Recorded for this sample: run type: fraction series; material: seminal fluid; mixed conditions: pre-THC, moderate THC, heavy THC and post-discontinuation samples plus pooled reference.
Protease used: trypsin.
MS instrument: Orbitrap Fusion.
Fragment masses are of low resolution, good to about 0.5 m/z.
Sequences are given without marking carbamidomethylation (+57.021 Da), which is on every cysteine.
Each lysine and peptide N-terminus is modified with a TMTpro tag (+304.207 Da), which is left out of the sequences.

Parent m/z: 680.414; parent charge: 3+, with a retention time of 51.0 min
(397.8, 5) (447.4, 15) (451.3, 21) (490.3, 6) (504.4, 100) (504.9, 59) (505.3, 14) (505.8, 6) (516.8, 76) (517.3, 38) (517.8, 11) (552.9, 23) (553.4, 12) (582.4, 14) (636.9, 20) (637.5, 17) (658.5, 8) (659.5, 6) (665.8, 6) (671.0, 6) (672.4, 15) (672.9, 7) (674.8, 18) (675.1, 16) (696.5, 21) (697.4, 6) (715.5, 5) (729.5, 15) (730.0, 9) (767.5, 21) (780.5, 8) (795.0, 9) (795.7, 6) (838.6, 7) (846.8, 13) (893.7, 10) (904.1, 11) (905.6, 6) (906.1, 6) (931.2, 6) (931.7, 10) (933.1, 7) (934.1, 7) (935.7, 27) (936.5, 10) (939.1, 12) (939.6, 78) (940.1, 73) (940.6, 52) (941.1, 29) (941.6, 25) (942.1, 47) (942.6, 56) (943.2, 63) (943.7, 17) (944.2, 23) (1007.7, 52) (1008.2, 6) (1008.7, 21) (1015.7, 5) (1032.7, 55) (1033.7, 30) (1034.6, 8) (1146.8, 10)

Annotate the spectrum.
| m/z | ion |
|---|---|
| 397.8 | b2 2+ |
| 447.4 | b3 2+ |
| 451.3 | y1 |
| 504.4 | b4 2+ |
| 516.8 | y7 2+ |
| 552.9 | b5 2+ |
| 582.4 | y2 |
| 636.9 | b7 2+ |
| 672.4 | b8 2+ |
| 674.8 | precursor-H2O 3+ |
| 696.5 | y3 |
| 697.4 | y3 iso1 |
| 729.5 | b9 2+ |
| 767.5 | y4 |
| 795.0 | b10 2+ |
| 838.6 | y5 |
| 893.7 | b3 |
| 935.7 | y6 |
| 936.5 | y6 iso1 |
| 1007.7 | b4 |
| 1015.7 | y7-NH3 |
| 1032.7 | y7 |
| 1033.7 | y7 iso1 |
| 1146.8 | y8 |

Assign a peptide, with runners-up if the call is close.
GKVNPPAANMK
Probability: 0.99